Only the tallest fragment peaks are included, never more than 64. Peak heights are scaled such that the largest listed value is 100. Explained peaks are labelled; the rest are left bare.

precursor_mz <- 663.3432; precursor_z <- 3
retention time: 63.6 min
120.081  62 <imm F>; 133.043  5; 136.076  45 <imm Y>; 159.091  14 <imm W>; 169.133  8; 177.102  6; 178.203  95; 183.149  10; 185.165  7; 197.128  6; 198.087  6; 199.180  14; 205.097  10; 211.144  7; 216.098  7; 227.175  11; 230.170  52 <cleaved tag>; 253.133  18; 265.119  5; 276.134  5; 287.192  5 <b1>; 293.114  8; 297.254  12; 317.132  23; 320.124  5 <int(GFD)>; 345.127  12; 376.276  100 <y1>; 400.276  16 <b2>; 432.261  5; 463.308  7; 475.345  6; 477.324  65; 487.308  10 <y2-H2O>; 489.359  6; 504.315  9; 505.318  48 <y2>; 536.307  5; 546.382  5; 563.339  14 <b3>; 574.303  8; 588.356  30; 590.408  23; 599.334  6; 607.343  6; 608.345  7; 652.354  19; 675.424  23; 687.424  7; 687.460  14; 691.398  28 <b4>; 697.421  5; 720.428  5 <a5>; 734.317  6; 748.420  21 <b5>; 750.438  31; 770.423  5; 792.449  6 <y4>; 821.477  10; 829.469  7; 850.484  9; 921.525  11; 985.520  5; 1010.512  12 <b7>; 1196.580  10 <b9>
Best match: [TMT6plex]-GIYQGFDADTWEK[TMT6plex]
How sure: secure
Formula: C86[13C]8H136N18[15N]2O27 | Monoisotopic mass: 1987.0093 Da | Matched intensity: 42% | Protein: 2-hydroxyacyl-CoA lyase 1 (Hacl1, Q9QXE0) | Protein positions: 487-499 | Species: Mus musculus | Measured neutral mass: 1987.008 Da

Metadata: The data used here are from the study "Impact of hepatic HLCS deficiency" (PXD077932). The origin of the sample is Mus musculus. Recorded for this sample: run type: fraction series; material: liver; genotype: Hlcs floxed; time: 24 h fasted; tmt mix: eGFP-injected control and iCre-injected Hlcs liver knockout; fraction: 3. Protease used: trypsin. For these measurements the instrument was Orbitrap Fusion Lumos and fragmentation was done by HCD.